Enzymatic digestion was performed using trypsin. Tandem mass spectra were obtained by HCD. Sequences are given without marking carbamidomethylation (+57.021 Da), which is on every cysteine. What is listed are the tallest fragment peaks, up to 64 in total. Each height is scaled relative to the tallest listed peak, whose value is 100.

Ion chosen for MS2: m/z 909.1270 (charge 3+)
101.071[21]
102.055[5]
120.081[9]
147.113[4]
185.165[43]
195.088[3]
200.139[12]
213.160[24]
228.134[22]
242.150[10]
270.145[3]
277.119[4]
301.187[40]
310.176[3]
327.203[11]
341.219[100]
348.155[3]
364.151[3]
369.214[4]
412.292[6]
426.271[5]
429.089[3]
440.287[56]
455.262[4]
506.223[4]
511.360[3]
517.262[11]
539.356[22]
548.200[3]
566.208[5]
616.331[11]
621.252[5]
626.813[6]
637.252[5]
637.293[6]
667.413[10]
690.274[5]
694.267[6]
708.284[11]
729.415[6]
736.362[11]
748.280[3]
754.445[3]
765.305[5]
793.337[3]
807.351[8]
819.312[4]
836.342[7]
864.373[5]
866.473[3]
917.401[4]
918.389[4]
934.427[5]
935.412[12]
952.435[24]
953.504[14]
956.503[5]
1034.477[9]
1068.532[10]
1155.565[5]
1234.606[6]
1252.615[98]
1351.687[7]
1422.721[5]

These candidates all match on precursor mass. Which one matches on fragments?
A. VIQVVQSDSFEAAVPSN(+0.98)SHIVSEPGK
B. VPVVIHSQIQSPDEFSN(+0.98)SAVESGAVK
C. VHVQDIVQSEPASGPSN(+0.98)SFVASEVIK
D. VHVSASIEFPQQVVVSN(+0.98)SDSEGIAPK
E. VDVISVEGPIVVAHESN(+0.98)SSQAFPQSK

Selected: A, VIQVVQSDSFEAAVPSN(+0.98)SHIVSEPGK.

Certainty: 0.99
Fragment ions: Q immonium at 101.071, E immonium at 102.055, F immonium at 120.081, y1+ at 147.113, a2+ at 185.165, int(QV-CO) at 200.139, b2+ at 213.160, int(QV) at 228.134, int(IQ) at 242.150, int(FE) at 277.119, y3+ at 301.187, int(QVV) at 327.203, b3+ at 341.219, int(FEA) at 348.155, int(SFE) at 364.151, a4+ at 412.292, b4+ at 440.287, int(QVVQ) at 455.262, a5+ at 511.360, y5+ at 517.262, b5+ at 539.356, y6+ at 616.331, y12++ at 626.813, int(PSN(+0.98)SHI) at 637.293, b6+ at 667.413, y7+ at 729.415, b7+ at 754.445, y8+ at 866.473, y9+ at 953.504, b9+ at 956.503, y10+ at 1068.532, y11+ at 1155.565, y12-H2O+ at 1234.606, y12+ at 1252.615, y13+ at 1351.687, y14+ at 1422.721